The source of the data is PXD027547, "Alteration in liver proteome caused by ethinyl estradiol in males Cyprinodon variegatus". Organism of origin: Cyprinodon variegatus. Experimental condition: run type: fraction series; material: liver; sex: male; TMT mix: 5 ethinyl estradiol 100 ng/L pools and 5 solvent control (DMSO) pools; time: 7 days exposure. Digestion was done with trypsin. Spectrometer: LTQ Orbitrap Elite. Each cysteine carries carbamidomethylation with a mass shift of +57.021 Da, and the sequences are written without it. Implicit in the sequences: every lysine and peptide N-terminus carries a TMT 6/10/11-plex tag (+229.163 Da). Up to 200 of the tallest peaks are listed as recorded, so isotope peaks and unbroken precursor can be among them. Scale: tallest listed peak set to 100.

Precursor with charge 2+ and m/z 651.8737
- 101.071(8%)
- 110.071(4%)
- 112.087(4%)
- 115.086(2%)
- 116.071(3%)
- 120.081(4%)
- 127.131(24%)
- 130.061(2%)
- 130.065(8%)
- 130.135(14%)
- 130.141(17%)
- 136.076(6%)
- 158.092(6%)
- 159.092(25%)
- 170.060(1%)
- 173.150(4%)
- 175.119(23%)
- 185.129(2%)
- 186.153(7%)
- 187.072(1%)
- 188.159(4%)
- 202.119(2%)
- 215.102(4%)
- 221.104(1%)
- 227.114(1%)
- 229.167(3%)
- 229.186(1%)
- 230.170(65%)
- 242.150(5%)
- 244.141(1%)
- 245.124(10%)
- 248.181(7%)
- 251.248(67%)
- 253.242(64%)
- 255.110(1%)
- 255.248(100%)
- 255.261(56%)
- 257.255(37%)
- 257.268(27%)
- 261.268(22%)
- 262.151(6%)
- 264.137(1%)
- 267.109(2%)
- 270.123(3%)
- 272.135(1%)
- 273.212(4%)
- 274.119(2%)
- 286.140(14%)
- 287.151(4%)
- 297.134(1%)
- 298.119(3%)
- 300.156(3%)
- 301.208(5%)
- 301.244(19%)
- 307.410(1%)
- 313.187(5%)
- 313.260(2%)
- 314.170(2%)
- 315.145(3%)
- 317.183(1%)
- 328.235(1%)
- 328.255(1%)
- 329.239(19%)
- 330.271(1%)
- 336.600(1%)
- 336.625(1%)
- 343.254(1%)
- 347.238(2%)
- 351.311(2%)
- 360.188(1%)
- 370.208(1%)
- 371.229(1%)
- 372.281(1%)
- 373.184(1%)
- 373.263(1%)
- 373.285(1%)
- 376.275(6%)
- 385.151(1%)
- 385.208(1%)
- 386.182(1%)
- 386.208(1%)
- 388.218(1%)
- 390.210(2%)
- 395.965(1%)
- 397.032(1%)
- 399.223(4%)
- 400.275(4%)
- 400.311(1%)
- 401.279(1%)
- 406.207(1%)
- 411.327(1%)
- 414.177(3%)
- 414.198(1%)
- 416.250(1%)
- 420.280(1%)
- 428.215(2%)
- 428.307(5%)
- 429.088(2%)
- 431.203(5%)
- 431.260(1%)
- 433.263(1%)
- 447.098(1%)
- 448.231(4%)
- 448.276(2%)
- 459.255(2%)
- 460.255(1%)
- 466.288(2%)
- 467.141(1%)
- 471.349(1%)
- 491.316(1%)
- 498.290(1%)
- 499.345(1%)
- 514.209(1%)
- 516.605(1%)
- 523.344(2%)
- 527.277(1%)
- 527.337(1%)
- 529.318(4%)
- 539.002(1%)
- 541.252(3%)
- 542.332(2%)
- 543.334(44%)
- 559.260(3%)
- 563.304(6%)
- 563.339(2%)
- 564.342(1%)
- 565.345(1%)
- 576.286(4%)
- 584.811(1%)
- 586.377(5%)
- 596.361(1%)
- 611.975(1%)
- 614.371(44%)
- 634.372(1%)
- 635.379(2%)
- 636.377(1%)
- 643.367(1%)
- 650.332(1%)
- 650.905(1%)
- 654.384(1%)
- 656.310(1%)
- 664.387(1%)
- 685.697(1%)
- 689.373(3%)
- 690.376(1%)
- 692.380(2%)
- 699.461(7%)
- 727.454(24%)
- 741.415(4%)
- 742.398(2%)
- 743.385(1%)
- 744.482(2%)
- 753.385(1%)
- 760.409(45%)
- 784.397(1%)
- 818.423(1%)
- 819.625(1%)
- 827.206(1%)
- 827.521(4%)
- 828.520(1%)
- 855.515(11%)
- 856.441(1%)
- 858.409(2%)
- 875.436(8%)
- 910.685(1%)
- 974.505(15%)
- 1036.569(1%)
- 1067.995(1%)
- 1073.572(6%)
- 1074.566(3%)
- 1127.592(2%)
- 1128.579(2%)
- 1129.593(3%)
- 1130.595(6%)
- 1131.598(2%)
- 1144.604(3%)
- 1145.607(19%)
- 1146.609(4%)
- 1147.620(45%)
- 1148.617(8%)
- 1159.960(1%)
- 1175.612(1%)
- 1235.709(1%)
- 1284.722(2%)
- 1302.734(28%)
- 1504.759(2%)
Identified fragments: 101.071 imm Q, 112.087 imm R-NH3, 127.131 reporter, 130.135 reporter, 130.141 reporter, 158.092 y1-NH3, 159.092 imm W, 175.119 y1, 230.170 intact tag, 244.141 y2-H2O, 245.124 y2-NH3, 262.151 y2, 286.140 int(VDA), 300.156 int(DAL), 301.244 a1, 313.187 int(ALQ), 329.239 b1, 399.223 int(VDAL), 400.311 a2, 428.215 int(DALQ), 428.307 b2, 431.203 y3-NH3, 448.231 y3, 543.334 b3, 559.260 y4-NH3, 576.286 y4, 586.377 a4, 596.361 b4-H2O, 614.371 b4, 689.373 y5, 690.376 y5 M+1, 699.461 a5, 727.454 b5, 742.398 y6-H2O, 743.385 y6-NH3, 760.409 y6, 827.521 a6, 828.520 a6 M+1, 855.515 b6, 858.409 y7-NH3, 875.436 y7, 974.505 y8, 1302.734 precursor
Rank 1: VVDALQWSR (prob. 99%)
Mods: only the fixed ones; Calculated monoisotopic mass: 1301.7295 Da; Error: +2.6 ppm; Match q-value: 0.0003; Protein match: Serine hydrolase like (A0A3Q2CVM1); Location: 92-100; Order not shown by the fragments: none